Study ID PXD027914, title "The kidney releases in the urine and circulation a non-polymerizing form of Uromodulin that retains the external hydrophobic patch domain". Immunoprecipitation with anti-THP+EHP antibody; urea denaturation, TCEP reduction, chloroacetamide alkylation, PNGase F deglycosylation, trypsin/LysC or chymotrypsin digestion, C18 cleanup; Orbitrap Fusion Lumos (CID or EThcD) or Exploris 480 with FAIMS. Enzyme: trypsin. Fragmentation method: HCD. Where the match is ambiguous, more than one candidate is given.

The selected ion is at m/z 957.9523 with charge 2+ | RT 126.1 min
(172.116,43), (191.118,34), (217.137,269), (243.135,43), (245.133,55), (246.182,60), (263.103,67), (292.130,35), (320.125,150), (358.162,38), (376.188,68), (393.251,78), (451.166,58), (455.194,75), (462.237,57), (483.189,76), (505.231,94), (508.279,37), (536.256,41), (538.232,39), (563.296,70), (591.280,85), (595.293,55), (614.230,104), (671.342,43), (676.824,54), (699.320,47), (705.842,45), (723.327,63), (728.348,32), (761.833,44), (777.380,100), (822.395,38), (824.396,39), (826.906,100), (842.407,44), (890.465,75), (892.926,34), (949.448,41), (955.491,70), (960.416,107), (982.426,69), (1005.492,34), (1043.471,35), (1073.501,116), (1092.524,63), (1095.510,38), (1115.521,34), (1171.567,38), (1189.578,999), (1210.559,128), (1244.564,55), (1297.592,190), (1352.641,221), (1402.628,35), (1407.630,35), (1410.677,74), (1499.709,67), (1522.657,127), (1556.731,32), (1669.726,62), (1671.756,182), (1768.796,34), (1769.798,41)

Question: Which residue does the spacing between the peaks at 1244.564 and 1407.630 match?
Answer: The residue mass of tyrosine (Y) is 163.063, which matches the gap of 163.066.

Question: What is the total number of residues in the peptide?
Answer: Peptide length = 15 residues.

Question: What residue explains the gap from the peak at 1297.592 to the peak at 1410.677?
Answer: Observed difference: 113.085. Matching residue: leucine or isoleucine (L/I). Residue mass: 113.084.

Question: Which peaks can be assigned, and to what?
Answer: {"246.182": "y2", "263.103": "b2", "358.162": "internal DLE", "376.188": "b3", "393.251": "y3", "505.231": "b4", "508.279": "y4", "671.342": "y5", "705.842": "y11(2+)", "761.833": "b12(2+)", "824.396": "b7-18", "826.906": "y13(2+)", "842.407": "b7", "949.448": "precursor-17(2+)", "955.491": "b8", "960.416": "y7", "1073.501": "y8", "1115.521": "b9", "1210.559": "y9", "1244.564": "b10", "1297.592": "y10", "1407.630": "b11", "1410.677": "y11", "1522.657": "b12", "1669.726": "b13", "1768.796": "b14", "1769.798": "b14 isotope"}

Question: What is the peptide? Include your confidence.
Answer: {"FDLELSHLC[Carbamidomethyl]EYDFVK": "confident"}

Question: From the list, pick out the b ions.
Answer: b2, b3, b4, b7, b8, b9, b10, b11, b12, b13 and b14.

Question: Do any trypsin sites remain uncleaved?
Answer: None present.